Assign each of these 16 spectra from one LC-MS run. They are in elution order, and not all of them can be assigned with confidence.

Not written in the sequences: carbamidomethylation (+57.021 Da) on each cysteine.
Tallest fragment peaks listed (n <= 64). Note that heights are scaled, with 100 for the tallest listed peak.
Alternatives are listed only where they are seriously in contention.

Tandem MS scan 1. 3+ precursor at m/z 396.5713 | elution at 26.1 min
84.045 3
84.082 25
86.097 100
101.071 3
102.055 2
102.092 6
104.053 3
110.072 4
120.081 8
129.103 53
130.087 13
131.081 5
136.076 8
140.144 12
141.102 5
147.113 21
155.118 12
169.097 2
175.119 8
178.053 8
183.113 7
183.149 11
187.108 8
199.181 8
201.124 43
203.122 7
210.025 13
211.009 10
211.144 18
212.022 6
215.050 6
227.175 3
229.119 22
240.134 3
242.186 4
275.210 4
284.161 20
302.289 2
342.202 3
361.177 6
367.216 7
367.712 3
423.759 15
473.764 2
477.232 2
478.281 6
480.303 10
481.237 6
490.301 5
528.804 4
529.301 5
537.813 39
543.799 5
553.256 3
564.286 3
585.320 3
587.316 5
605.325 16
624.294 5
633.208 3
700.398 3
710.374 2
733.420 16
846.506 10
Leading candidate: LLDTSRELLK
How sure: 0.30
Runners-up: VEILFSPGVVK [0.10]; other [0.60]
Marked peaks (top candidate): 84.045 immonium E-H2O; 84.082 immonium K-NH3; 86.097 immonium L/I; 102.055 immonium E; 129.103 y1-H2O; 130.087 y1-NH3; 147.113 y1; 199.181 a2; 227.175 b2; 242.186 y2-H2O; 342.202 b3; 423.759 y7²⁺; 528.804 y9-H2O²⁺; 529.301 y9-NH3²⁺; 537.813 y9²⁺; 846.506 y7

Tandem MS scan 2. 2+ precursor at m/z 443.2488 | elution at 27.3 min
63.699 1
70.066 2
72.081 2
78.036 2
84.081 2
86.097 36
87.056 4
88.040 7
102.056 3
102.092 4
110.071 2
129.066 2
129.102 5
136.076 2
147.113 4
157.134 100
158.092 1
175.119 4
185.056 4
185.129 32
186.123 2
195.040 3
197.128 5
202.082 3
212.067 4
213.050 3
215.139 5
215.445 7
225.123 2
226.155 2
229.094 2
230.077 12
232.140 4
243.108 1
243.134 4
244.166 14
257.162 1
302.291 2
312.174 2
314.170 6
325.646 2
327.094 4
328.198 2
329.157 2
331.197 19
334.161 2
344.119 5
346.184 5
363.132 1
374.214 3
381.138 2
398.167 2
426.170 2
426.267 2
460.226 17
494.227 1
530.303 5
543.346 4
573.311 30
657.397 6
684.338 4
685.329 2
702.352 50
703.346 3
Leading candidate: TKVPNNGR
How sure: 0.45
Runners-up: AGGGLGVGAAR [0.15]; other [0.40]
Marked peaks (top candidate): 70.066 immonium P; 72.081 immonium V; 84.081 immonium K-NH3; 87.056 immonium N; 158.092 y1-NH3; 175.119 y1; 232.140 y2; 329.157 y3-NH3; 346.184 y3; 426.267 b4; 460.226 y4

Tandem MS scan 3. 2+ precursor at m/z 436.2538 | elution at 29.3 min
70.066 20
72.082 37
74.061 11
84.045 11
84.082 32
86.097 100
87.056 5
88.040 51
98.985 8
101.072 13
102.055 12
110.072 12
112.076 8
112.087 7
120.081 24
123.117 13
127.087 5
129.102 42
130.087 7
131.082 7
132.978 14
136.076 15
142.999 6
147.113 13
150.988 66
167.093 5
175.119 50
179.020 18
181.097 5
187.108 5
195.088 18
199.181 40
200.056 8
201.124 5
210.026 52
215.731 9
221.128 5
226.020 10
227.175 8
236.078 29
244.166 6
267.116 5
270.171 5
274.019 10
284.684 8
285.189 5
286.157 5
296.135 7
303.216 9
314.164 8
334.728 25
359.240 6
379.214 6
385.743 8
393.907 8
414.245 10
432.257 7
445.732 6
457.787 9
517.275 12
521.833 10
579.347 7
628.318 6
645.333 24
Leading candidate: no reliable match

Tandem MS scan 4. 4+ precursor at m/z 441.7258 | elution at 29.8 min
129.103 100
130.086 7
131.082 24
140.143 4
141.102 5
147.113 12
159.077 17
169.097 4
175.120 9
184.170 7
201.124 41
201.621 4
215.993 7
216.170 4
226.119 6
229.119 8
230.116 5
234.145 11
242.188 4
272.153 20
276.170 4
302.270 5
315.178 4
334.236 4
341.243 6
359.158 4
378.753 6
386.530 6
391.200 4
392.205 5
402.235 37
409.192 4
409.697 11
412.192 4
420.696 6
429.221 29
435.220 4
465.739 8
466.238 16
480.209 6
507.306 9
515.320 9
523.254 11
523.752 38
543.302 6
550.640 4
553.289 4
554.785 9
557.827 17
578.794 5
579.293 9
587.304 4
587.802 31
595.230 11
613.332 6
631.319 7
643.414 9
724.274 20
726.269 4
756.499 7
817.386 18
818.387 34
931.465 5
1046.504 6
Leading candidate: KSPTNATAFDVTEPASK
How sure: 0.40
Runners-up: other [0.60]
Marked peaks: 129.103 y1-H2O; 130.086 y1-NH3; 147.113 y1; 201.621 y4²⁺; 234.145 y2; 402.235 y4

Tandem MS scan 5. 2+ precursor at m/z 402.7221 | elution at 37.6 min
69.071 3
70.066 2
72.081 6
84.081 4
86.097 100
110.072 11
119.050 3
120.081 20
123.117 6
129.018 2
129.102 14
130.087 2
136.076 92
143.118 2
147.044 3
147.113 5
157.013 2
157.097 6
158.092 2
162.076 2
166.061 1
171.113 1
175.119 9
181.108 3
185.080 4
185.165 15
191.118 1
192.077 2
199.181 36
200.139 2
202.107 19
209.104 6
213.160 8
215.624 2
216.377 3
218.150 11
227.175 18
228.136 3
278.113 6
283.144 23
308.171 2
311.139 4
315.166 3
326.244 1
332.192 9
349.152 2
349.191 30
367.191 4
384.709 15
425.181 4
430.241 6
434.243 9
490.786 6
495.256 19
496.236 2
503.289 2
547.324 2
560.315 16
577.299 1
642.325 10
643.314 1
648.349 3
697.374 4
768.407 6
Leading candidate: unknown

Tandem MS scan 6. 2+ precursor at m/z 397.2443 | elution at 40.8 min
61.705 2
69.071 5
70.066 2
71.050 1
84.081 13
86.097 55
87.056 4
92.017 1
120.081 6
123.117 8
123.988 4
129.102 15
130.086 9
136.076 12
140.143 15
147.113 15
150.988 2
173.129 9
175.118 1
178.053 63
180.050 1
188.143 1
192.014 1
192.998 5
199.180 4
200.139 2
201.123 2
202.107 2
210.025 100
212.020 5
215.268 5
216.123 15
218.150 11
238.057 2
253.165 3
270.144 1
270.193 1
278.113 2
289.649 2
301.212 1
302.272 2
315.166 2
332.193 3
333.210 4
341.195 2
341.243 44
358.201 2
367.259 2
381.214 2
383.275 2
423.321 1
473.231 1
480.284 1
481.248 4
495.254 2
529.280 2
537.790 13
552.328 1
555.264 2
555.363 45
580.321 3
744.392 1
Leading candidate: SLIVYAK
How sure: 0.80
Runners-up: other [0.20]
Marked peaks: 84.081 immonium K-NH3; 86.097 immonium L/I; 129.102 y1-H2O; 130.086 y1-NH3; 136.076 immonium Y; 147.113 y1; 173.129 a2; 200.139 y2-H2O; 201.123 b2; 218.150 y2; 381.214 y3; 480.284 y4

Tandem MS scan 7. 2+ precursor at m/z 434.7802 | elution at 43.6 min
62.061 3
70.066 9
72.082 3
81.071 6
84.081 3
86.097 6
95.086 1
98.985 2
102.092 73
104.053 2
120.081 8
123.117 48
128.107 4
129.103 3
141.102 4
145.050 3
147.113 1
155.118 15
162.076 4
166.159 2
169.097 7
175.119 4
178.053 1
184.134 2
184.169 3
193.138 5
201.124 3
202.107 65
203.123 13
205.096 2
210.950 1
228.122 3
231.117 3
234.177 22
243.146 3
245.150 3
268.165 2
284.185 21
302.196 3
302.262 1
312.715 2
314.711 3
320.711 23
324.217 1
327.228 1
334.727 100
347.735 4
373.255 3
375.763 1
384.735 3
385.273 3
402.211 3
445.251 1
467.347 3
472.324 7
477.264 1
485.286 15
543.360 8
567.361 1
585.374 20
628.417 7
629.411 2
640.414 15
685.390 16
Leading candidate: none found

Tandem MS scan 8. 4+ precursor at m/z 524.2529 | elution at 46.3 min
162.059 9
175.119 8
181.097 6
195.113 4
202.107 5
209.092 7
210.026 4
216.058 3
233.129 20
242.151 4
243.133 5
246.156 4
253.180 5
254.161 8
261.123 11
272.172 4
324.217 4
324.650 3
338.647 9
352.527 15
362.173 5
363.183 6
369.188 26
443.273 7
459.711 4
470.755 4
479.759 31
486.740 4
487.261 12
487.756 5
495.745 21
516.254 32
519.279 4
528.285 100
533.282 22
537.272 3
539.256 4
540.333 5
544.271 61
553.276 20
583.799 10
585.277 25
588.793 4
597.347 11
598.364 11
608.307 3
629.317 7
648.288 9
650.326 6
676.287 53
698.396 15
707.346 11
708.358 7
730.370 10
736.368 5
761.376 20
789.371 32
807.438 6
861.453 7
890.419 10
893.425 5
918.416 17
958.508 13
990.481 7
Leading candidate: unknown

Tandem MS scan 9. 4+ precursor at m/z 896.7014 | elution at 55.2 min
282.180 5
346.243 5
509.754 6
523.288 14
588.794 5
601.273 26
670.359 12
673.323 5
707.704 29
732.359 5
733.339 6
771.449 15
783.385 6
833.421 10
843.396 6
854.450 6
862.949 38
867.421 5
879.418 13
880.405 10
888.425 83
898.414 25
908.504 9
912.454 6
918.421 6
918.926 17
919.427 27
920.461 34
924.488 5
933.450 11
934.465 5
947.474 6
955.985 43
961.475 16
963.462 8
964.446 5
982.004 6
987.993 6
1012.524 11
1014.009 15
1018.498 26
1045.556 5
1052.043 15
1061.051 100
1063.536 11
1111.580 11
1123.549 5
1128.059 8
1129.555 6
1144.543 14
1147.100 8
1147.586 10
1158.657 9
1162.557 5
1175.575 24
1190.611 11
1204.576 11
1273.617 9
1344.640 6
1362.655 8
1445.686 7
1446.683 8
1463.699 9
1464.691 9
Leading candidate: none found

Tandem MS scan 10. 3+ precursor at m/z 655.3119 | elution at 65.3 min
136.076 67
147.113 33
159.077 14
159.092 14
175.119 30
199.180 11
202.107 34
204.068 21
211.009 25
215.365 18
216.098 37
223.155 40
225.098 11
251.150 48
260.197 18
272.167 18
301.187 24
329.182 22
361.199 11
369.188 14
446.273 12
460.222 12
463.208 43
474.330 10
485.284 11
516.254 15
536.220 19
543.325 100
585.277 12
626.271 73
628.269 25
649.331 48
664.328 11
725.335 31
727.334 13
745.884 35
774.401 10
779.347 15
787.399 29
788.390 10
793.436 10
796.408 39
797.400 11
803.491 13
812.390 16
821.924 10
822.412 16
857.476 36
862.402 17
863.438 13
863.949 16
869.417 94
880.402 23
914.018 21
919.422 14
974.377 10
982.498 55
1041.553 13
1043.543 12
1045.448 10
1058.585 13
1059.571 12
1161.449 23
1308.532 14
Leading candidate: SGM(ox)ERYEYEFLPSLAR
How sure: 0.75
Runners-up: other [0.25]
Marked peaks: 136.076 immonium Y; 175.119 y1; 272.167 y5²⁺; 446.273 y4; 543.325 y5; 1161.449 b9; 1308.532 b10
Further peaks fit a co-eluting peptide: SAGLLGYPETFR (2+), giving 159.077 b2; 216.098 b3; 329.182 b4; 649.331 y5; 812.390 y6; 869.417 y7; 982.498 y8

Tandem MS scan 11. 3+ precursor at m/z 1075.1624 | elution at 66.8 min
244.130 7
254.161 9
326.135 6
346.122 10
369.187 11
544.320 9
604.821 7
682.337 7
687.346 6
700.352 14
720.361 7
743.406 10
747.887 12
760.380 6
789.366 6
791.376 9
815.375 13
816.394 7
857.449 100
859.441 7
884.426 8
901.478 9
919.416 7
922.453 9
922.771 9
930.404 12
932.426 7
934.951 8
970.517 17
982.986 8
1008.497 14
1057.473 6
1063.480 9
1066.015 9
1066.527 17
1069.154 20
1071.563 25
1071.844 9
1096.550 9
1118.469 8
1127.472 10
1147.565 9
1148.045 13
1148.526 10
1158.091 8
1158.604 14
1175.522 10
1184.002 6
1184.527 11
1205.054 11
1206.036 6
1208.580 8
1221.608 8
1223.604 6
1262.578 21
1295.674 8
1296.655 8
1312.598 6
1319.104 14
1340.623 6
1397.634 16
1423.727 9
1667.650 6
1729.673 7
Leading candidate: no reliable match

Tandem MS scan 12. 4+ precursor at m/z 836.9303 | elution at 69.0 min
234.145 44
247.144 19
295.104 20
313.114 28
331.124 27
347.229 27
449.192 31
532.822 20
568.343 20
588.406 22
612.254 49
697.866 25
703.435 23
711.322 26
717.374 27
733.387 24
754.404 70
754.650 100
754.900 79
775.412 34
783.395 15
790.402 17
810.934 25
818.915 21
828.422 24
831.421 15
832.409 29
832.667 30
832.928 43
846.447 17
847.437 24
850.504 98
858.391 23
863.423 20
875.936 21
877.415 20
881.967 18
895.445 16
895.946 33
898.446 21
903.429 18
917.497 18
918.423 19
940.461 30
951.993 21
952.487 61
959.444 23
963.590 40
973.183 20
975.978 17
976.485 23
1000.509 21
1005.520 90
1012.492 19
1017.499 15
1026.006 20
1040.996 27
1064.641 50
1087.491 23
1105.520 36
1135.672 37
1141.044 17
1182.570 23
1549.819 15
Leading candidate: no peptide assigned

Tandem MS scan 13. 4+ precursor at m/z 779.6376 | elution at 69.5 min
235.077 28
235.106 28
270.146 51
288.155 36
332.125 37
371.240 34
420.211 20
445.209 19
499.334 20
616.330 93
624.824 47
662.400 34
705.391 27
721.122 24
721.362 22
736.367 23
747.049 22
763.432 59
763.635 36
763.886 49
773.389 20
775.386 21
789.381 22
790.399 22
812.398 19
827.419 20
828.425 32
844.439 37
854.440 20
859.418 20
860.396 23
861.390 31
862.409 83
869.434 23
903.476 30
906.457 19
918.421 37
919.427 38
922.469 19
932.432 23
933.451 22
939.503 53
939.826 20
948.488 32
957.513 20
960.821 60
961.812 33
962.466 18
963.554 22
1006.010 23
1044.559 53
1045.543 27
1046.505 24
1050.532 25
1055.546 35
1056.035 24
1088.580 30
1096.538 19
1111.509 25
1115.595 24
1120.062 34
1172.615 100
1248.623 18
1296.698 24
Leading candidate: unassigned

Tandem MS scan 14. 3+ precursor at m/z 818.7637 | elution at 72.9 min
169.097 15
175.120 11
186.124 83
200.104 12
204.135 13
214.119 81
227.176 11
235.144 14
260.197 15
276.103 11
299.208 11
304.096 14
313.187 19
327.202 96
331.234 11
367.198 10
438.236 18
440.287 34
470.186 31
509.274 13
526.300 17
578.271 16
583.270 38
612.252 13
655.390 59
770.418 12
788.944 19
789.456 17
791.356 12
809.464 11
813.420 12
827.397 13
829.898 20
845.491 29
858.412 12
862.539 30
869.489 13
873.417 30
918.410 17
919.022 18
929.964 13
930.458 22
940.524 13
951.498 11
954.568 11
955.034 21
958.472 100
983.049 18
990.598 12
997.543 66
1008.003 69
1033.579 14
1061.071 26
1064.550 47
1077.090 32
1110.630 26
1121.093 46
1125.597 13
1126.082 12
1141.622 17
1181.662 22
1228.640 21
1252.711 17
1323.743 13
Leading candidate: NVLLVGLSGDR(me)GLCGAYNSYAIK
How sure: 0.90
Runners-up: none found
Calculated monoisotopic mass: 2453.2737 Da; Matched intensity: 43%
Marked peaks: 186.124 a2; 214.119 b2; 227.176 internal LL; 260.197 y2; 299.208 a3; 327.202 b3; 331.234 y3; 440.287 b4; 829.898 y15²⁺; 873.417 y16²⁺; 929.964 y17²⁺; 930.458 y17²⁺+i; 958.472 y18²⁺; 1008.003 y19²⁺; 1064.550 y20²⁺; 1121.093 y21²⁺
Further peaks fit a co-eluting peptide: QALAAAIGAVDPALAQR (2+), giving 175.120 y1; 200.104 b2; 313.187 b3; 526.300 b6; 655.390 y6; 770.418 y7; 869.489 y8; 940.524 y9; 997.543 y10; 1110.630 y11; 1181.662 y12; 1323.743 y14

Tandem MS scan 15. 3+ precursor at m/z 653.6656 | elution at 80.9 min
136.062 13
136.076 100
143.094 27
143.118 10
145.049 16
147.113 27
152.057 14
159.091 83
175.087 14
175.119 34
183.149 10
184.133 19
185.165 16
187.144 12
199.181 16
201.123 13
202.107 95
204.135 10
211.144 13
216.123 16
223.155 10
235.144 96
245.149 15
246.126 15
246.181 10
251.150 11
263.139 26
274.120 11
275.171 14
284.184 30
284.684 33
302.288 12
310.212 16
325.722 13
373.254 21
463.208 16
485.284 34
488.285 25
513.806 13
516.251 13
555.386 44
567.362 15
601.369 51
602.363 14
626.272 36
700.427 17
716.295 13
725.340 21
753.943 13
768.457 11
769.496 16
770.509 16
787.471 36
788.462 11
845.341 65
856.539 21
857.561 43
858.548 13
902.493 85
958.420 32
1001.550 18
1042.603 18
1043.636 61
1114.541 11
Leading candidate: no peptide assigned

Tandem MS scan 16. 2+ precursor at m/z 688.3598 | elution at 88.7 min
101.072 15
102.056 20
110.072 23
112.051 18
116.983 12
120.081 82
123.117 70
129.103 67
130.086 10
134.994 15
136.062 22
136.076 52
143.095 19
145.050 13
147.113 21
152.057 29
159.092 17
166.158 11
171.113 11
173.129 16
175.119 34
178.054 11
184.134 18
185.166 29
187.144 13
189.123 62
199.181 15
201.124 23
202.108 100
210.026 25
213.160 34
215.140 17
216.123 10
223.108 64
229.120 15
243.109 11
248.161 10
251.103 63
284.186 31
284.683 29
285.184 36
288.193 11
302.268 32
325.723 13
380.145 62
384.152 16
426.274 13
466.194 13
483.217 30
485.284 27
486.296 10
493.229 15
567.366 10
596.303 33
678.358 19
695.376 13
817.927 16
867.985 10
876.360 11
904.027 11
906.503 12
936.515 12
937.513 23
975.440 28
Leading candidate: unidentified

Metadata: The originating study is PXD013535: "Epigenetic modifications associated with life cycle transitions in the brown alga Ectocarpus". The sample under study is from Ectocarpus siliculosus. Conditions of this sample: strain: Ec32; material: histones from isolated nuclei; extract: acid-extracted histones, SDS-PAGE gel band, protease digest. The protease here was trypsin. Acquisition details: instrument Q Exactive HF-X, fragmentation HCD.